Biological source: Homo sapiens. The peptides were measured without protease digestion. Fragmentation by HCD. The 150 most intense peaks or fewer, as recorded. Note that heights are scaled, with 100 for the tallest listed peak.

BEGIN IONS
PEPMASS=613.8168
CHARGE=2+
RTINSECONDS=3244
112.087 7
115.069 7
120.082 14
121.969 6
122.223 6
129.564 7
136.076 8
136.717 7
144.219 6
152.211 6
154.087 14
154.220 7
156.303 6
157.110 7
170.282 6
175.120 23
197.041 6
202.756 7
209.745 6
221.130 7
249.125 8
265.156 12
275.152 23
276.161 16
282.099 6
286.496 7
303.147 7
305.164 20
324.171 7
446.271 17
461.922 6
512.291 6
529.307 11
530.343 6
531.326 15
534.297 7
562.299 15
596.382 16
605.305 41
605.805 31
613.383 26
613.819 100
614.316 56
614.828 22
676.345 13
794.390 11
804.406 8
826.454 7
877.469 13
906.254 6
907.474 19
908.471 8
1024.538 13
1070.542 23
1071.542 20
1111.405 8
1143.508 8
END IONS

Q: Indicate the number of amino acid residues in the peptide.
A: The peptide has 9 residues.

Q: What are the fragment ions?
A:
- y1+, 175.120
- y6+, 794.390
- y7+, 907.474
- y8+, 1070.542
- b4+, 562.299
- b5+, 676.345
- b6+, 804.406
- y1-H2O+, 157.110
- y2-NH3+, 305.164
- y5-H2O++, 324.171
- b2-NH3+, 303.147
- prec-NH3++, 605.305
- prec++, 613.819
- immonium R-NH3, 112.087
- immonium F, 120.082
- immonium Y, 136.076
- prec-NH3++ isotope, 605.805
- prec++ isotope, 614.316
- y7+ isotope, 908.471
- y8+ isotope, 1071.542

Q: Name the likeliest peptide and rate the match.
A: RYLENQTFR
Posterior probability: 99%
Not ruled out: n/a

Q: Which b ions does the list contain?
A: b4, b5 and b6.

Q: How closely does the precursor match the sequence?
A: theoretical_mz=613.8175; error=-1.1 ppm.